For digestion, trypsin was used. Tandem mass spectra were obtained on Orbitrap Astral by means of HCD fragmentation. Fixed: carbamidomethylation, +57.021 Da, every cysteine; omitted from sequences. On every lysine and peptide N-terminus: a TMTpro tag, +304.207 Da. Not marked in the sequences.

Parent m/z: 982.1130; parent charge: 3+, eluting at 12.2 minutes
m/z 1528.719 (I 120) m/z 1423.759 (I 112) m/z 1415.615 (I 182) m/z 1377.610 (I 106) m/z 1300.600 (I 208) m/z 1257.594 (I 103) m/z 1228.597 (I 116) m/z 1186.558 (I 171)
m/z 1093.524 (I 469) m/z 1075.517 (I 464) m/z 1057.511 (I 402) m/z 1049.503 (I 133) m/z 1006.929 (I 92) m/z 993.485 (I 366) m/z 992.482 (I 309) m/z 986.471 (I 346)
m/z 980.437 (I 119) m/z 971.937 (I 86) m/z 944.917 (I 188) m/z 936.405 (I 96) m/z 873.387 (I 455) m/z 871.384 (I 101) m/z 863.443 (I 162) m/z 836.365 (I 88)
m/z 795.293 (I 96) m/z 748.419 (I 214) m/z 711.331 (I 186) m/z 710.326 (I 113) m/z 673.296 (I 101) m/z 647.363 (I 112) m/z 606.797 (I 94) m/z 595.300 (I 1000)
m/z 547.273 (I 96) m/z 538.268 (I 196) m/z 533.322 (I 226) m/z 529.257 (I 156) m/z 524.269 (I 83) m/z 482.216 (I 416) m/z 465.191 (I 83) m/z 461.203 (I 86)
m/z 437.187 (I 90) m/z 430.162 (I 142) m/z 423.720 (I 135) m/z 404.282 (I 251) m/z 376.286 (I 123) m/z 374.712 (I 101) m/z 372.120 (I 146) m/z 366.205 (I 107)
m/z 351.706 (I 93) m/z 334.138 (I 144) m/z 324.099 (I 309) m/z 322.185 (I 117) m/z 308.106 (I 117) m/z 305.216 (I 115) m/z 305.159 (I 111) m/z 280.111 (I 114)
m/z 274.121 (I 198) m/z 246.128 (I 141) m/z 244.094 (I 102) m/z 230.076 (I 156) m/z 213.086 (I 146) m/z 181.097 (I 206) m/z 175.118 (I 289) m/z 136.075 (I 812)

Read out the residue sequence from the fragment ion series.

The precursor has m/z 982.1130 and charge 3+, which gives a neutral mass of 2943.317 Da.

y series, read from the C-terminus, beginning at water plus a proton (19.018):
y1 175.118: +156.100 = R
y2 322.185: +147.067 = F
y3 482.216: +160.031 = C(+57.02)
y4 595.300: +113.084 = L/I
y5 710.326: +115.026 = D
y6 873.387: +163.061 = Y
y7 986.471: +113.084 = L/I
y8 1057.511: +71.040 = A
y9 1186.558: +129.047 = E
y10 1300.600: +114.042 = N
y11 1415.615: +115.015 = D
y12 1528.719: +113.104 = L/I
Gap between the last y ion and the whole peptide (MH+): 1415.61 = a gap of unknown composition

b series (read from the N-terminus; start 1.007, a proton):
b1 404.282: +403.275 = V with the terminal +304.21
b2 533.322: +129.040 = E
b3 647.363: +114.041 = N
b4 748.419: +101.056 = T
b5 863.443: +115.024 = D
b6 992.482: +129.039 = E
b7 1093.524: +101.042 = T

From b 1093.524, y 1528.719 and the neutral mass: 323.09 = possibly C(+57.02) + Y (order not shown)

Combined: VENTDET[gap 323.09]LDNEALYDLCFR. These steps give only the mass of each gap. Leu and Ile weigh the same, so both are written L.

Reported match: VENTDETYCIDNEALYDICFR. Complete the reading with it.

323.09: YC(cam), 323.094 by calculation
Its calculated mass is 2943.323 Da, and the precursor gives 2943.317.

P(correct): 0.99
Fragment matches:
136.075,Y immonium
175.118,y1
230.076,internal DN
246.128,internal CI-CO
274.121,internal CI
280.111,internal CF-CO
305.159,y2-NH3
305.216,intact tag
308.106,internal CF
322.185,y2
324.099,internal YC
376.286,a1
404.282,b1
465.191,y3-NH3
482.216,y3
529.257,y8 2+
533.322,b2
595.300,y4
647.363,b3
710.326,y5
748.419,b4
836.365,y13-NH3 2+
863.443,b5
873.387,y6
986.471,y7
992.482,b6
993.485,b6 isotope
1057.511,y8
1075.517,b7-H2O
1093.524,b7
1186.558,y9
1300.600,y10
1415.615,y11
1528.719,y12